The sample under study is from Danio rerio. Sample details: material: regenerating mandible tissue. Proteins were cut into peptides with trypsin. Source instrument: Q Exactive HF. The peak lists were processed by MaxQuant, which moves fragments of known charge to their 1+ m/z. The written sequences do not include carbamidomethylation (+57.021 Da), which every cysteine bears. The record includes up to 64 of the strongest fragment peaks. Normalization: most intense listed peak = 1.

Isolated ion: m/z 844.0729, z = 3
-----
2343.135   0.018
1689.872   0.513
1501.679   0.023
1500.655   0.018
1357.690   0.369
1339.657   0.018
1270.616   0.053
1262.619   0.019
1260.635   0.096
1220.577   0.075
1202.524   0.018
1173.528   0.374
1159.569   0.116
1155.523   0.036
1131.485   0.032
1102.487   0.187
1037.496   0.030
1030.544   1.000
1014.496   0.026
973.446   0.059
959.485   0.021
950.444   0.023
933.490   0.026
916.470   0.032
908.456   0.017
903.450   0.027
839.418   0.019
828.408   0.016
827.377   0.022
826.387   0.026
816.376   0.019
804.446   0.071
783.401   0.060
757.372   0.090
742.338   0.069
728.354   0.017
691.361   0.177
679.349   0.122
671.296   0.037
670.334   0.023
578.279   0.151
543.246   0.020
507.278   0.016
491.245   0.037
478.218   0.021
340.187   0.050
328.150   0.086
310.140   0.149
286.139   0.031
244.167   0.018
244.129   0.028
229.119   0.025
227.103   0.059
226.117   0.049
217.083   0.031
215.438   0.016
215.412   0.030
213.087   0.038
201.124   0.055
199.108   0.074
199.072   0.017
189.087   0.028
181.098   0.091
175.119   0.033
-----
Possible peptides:
1. TSDKPDISEEAPTEPEILSSQEK	99%
Molecular formula: C106H172N26O45 | Mass error: -0.0 ppm | Taxon: Danio rerio
Annotated peaks: [(181.098, "internal PT-H2O"), (189.087, "b2"), (199.072, "internal SE-H2O"), (199.108, "internal PT"), (201.124, "internal IS"), (213.087, "internal PD"), (217.083, "internal SE"), (227.103, "internal EP"), (229.119, "internal DI"), (244.129, "internal DK"), (310.140, "internal PTE-H2O"), (328.150, "internal PTE"), (340.187, "internal PEI"), (478.218, "b9-H2O++"), (491.245, "y4"), (578.279, "y5"), (670.334, "y12-H2O++"), (679.349, "y12++"), (691.361, "y6"), (757.372, "b7"), (804.446, "y7"), (826.387, "b8-H2O"), (827.377, "b8-NH3"), (916.470, "y8-NH3"), (933.490, "y8"), (973.446, "b9"), (1030.544, "y9"), (1102.487, "b10"), (1155.523, "b11-H2O"), (1173.528, "b11"), (1260.635, "y11"), (1357.690, "y12"), (1500.655, "b14")]